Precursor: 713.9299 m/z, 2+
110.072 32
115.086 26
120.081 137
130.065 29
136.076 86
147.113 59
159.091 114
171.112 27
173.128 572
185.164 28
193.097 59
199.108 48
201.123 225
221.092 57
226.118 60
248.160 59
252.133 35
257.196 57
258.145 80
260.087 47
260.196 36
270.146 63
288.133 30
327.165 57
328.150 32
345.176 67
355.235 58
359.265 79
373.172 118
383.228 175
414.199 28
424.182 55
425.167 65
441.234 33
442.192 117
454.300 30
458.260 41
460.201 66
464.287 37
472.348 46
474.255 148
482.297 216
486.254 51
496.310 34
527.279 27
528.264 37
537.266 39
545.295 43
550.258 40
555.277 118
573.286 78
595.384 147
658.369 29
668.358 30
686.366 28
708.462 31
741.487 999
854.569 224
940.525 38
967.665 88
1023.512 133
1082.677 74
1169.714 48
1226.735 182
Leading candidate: SLGSDLIPTAIVIK
Confidence in the match: 0.99
Formula: C65H115N15O20; Calculated mass: 1425.8443 Da; Precursor error: +0.7 ppm; Bonds covered: 10 of 13; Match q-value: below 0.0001; Protein: Uncharacterized protein (SMACR_04113, A0A8S8ZDH4); Protein positions: 182-195; Taxon: Sordaria macrospora; Measured neutral mass: 1425.845 Da
Fragment assignments: 741.487 = y7 | 173.128 = a2 | 201.123 = b2 | 854.569 = y8 | 482.297 = internal PTAIV | 1226.735 = y12 | 383.228 = internal IPTA | 595.384 = internal PTAIVI | 555.277 = b6-H2O | 373.172 = internal LGSD | 442.192 = b5-H2O | 258.145 = b3 | 359.265 = y3 | 573.286 = b6 | 1082.677 = y10 | 345.176 = b4 | 460.201 = b5 | 270.146 = internal PTA | 147.113 = y1 | 327.165 = b4-H2O | 199.108 = internal PT | 1169.714 = y11 | 260.087 = internal GSD | 472.348 = y4 | 545.295 = a6 | 260.196 = y2 | 252.133 = internal PTA-H2O | 668.358 = b7-H2O | 686.366 = b7 | 171.112 = internal LG

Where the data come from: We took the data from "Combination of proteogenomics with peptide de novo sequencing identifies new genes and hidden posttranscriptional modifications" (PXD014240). Species of origin: Sordaria macrospora. Experimental condition: strain: R19027 (wild type); genotype: wild type; genome: PRJNA391581; material: mycelium; time: 7 days; medium: BMM liquid medium; method: trypsin digestion, pH 8. The enzyme used for digestion was trypsin.